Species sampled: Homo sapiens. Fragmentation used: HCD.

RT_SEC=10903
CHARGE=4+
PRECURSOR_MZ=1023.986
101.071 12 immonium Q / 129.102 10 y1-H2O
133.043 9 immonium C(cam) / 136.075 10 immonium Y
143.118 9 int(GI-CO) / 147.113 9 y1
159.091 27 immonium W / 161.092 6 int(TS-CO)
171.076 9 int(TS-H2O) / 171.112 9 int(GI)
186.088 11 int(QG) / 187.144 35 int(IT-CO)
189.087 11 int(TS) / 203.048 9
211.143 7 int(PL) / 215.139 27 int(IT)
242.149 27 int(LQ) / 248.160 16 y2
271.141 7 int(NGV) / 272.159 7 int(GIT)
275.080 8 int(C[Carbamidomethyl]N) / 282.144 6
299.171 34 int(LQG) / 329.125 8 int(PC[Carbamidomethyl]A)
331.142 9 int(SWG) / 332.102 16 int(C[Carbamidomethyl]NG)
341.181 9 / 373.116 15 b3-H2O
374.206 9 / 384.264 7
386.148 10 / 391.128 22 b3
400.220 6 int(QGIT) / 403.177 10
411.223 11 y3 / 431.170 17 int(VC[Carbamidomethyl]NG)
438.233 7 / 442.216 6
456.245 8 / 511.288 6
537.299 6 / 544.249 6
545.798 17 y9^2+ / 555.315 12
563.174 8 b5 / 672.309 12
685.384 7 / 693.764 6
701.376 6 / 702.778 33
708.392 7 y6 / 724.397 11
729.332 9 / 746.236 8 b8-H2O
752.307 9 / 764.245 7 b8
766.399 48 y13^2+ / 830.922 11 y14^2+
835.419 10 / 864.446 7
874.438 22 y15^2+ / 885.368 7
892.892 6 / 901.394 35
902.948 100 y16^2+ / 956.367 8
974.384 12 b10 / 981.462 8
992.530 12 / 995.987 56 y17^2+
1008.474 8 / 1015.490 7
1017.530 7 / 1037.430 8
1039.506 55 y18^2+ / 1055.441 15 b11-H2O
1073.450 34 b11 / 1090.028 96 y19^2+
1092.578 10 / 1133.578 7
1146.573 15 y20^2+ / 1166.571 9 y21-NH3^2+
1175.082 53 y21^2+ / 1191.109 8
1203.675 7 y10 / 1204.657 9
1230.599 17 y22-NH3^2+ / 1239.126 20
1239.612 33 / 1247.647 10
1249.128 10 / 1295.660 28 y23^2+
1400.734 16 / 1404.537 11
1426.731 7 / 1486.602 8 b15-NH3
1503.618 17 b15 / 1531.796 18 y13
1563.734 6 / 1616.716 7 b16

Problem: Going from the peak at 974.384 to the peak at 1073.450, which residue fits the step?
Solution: The residue mass of valine (V) is 99.068, which matches the gap of 99.066.

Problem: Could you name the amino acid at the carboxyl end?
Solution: K, that is, lysine.

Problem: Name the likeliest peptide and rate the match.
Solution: [Acetyl]-TC[Carbamidomethyl]SGDSGGPLVC[Carbamidomethyl]NGVLQGITSWGSEPC[Carbamidomethyl]ALPERPSLYTK
Reliability: high, 99%

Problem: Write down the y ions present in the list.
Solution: y1, y2, y3, y6, y9, y10, y13, y14, y15, y16, y17, y18, y19, y20, y21 and y23.

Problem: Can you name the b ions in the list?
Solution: b3, b5, b8, b10, b11, b15 and b16.

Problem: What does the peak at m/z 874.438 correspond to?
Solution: The identity of the m/z 874.438 peak is y15^2+: the last 15 residues (SEPCALPERPSLYTK), charge 2+.

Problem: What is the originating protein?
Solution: Prostate-specific antigen (KLK3, P07288), residues 208 to 245.